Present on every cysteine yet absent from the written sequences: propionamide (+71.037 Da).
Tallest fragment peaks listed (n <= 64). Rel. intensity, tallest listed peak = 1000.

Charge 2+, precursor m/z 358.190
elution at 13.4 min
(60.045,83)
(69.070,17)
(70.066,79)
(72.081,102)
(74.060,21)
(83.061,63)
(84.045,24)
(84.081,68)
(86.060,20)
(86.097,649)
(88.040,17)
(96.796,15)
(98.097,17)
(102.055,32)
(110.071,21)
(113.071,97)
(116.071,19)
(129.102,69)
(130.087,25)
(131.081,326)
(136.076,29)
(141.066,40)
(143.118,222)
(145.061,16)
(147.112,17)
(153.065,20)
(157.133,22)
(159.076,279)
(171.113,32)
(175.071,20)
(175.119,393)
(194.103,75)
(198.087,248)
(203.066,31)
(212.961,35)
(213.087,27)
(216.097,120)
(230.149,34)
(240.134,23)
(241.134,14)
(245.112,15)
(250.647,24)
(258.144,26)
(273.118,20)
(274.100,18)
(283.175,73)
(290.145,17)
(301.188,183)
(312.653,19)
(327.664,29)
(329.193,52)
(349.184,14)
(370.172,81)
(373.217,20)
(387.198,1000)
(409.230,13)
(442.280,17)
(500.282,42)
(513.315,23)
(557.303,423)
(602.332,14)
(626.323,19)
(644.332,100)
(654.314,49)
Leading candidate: ASGVPER [50%]; SAGLPDR [5%]; none of these [45%]
Observed mass: 714.365 Da
Fragment annotation (first sequence): y1 175.119; y4 500.282; y4(2+) 250.647; y5 557.303; y6 644.332; b2 159.076; b3 216.097; y6-18 626.323; b2-18 141.066; b3-18 198.087; a2 131.081; precursor-18(2+) 349.184; imm(S) 60.045; imm(P) 70.066; imm(V) 72.081; imm(E-18) 84.045; imm(E) 102.055

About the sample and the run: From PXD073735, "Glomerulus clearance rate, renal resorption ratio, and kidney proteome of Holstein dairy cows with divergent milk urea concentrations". Taxonomy: Bos taurus. Sample conditions: strain: German Holstein; material: kidney cortex and medulla; medium: total mixed ration, 15% crude protein. The enzyme used for digestion was trypsin. Spectra from Q Exactive HF.